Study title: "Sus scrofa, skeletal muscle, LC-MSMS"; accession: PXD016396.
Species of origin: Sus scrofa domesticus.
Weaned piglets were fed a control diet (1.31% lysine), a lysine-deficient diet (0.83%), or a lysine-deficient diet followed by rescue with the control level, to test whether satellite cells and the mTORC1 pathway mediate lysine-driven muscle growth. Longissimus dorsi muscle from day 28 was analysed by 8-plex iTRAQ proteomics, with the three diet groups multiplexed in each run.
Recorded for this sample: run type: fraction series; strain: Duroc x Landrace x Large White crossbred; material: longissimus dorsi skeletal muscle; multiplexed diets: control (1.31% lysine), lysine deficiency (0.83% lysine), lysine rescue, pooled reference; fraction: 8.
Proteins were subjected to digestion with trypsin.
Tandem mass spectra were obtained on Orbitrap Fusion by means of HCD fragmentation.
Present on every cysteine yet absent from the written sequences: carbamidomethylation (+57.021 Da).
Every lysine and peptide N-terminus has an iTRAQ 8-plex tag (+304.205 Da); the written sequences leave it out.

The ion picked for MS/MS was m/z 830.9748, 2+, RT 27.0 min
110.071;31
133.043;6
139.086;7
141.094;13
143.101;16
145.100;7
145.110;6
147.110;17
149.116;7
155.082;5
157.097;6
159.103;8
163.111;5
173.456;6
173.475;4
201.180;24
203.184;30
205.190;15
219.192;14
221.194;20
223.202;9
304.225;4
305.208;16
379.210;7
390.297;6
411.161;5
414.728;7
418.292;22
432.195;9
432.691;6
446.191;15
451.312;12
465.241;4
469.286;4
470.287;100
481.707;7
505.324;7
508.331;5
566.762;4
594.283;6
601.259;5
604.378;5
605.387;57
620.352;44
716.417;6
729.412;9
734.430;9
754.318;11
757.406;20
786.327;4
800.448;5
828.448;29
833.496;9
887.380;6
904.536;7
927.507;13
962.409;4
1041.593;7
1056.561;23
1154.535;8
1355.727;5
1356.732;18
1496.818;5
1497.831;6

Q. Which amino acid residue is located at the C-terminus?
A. Lysine, written K.

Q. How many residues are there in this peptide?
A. 10 residues in total.

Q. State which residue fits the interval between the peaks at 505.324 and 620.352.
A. It works out to 115.028, which fits aspartate (D) (residue mass 115.027).

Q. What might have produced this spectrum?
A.
- LSDHAVEPGK (99%)

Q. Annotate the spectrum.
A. 110.07 imm(H) | 305.21 whole tag | 390.30 a1 | 411.16 int(SDHA) | 414.73 b5^2 | 418.29 b1 | 451.31 y1 | 505.32 b2 | 508.33 y2 | 605.39 y3 | 620.35 b3 | 716.42 y4-H2O | 729.41 a4 | 734.43 y4 | 757.41 b4 | 800.45 a5 | 828.45 b5 | 833.50 y5 | 904.54 y6 | 927.51 b6 | 1041.59 y7 | 1056.56 b7

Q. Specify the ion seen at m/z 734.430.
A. That's y4 at m/z 734.430, in other words the last 4 residues (EPGK), charge 1+.